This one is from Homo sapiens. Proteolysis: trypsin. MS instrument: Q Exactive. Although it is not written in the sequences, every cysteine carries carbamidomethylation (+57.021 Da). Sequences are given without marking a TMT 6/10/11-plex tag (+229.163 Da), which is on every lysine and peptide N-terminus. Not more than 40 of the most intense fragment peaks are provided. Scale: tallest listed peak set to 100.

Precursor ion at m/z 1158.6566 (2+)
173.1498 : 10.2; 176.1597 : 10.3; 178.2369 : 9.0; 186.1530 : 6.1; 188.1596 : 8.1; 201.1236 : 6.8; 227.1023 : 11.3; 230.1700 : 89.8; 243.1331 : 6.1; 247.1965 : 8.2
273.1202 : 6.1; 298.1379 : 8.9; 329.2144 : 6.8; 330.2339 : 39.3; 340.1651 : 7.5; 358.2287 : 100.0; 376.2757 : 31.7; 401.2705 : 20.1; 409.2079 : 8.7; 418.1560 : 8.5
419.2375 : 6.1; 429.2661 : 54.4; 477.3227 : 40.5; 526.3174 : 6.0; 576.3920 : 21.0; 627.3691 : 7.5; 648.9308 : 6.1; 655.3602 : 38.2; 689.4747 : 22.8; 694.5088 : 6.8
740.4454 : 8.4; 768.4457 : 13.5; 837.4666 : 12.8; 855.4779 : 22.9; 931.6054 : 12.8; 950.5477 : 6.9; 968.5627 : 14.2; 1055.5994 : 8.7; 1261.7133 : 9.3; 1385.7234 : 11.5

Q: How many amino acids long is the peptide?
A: Peptide length = 17 residues.

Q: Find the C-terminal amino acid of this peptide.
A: It is lysine (K).

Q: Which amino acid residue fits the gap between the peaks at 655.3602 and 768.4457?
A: The difference is 113.0855, which corresponds to leucine or isoleucine (L/I), residue mass 113.0841.

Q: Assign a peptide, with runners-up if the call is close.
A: QAPELSLSSQDLELVTK (0.99)

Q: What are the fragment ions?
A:
ion	m/z
y1	376.2757
y2	477.3227
y3	576.3920
y4	689.4747
y6	931.6054
y9	1261.7133
b1	358.2287
b2	429.2661
b3	526.3174
b4	655.3602
b5	768.4457
b6	855.4779
b7	968.5627
b8	1055.5994
b11	1385.7234
b6-H2O	837.4666
b7-H2O	950.5477
a1	330.2339
a2	401.2705
a4	627.3691
a5	740.4454
internal LS	201.1236
internal PE	227.1023
internal EL	243.1331
internal APE	298.1379
internal SSQD	418.1560
tag ion	230.1700

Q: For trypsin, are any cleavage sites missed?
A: None.